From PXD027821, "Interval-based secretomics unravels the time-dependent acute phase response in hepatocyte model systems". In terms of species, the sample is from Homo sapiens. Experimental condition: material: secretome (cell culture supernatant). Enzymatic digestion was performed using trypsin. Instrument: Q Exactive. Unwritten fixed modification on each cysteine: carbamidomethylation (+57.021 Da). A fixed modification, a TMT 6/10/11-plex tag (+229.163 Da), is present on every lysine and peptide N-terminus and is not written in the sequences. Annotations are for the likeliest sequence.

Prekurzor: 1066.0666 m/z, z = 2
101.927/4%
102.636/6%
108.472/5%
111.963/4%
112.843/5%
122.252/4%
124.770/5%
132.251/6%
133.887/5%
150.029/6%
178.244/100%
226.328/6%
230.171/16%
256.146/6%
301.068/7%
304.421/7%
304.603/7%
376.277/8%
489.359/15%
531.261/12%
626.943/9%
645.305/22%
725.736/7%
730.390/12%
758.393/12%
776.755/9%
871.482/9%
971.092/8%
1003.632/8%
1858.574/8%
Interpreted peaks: 230.171 intact tag, 376.277 y1, 489.359 y2, 531.261 b3, 645.305 b4, 730.390 a5, 758.393 b5, 871.482 b6
Match: EGDNILPDQTSQDLK
Confidence: 90%
Modified residues: only the fixed ones
Elemental formula: C85[13C]8H153N21[15N]2O33
Theoretical neutral mass: 2130.1210 Da
Error: -1.1 ppm
Share of listed intensity explained: 31%
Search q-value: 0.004
Protein's organism: Homo sapiens
Neutral mass: 2130.119 Da
Stretches of unproven order: E1-D3, P7-D13